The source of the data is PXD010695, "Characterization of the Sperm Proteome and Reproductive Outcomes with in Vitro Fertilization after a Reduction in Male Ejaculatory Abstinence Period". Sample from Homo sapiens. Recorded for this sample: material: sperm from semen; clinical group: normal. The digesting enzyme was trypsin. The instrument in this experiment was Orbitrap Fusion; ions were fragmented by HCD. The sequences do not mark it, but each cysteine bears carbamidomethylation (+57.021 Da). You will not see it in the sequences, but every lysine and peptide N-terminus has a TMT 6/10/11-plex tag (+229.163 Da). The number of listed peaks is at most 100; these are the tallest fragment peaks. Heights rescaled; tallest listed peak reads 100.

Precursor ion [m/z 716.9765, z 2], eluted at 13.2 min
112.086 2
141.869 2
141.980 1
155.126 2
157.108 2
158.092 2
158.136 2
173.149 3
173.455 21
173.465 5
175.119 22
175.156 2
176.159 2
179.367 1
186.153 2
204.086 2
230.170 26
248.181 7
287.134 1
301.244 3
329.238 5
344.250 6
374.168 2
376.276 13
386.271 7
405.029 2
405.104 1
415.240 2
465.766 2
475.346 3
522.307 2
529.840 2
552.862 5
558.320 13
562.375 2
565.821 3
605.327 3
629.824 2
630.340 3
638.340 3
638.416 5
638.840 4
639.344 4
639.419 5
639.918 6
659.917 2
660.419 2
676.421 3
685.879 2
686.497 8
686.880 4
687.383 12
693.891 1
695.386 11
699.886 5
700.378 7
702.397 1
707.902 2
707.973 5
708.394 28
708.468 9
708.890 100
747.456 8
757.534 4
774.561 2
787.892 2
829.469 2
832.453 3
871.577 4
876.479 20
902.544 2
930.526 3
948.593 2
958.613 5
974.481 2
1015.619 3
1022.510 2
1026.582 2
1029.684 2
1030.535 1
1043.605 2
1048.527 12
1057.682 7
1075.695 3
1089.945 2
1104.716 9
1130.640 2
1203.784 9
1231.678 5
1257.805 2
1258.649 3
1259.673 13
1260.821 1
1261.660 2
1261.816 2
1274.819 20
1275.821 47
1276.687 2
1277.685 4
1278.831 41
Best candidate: VKANSVK (fairly confident, 90%)
Modified residues: only the fixed ones
Monoisotopic mass: 1431.9382 Da
Precursor mass error: +0.2 ppm
Explained intensity: 18%
Backbone bonds with an ion: 6 of 6
Species: Homo sapiens
What each peak is: whole tag = 230.170; a(1) = 301.244; b(1) = 329.238; y(1) = 376.276; y(2) = 475.346; y(6)(2+) = 552.862; y(3) = 562.375; y(4) = 676.421; b(2) = 686.497; prec-H2O(2+) = 707.973; prec-NH3(2+) = 708.468; y(5) = 747.456; b(3) = 757.534; b(4) = 871.577; b(5) = 958.613; a(6) = 1029.684; b(6) = 1057.682; y(6) = 1104.716
Probably co-isolated: RGDTVATLSER, charge 2, m/z 717.40; its peaks: y(1) = 175.119; b(3) = 558.320; y(5) = 605.327; b(6) = 829.469; y(8) = 876.479; b(7) = 930.526; b(8) = 1043.605; y(10) = 1048.527; b(9) = 1130.640; b(10) = 1259.673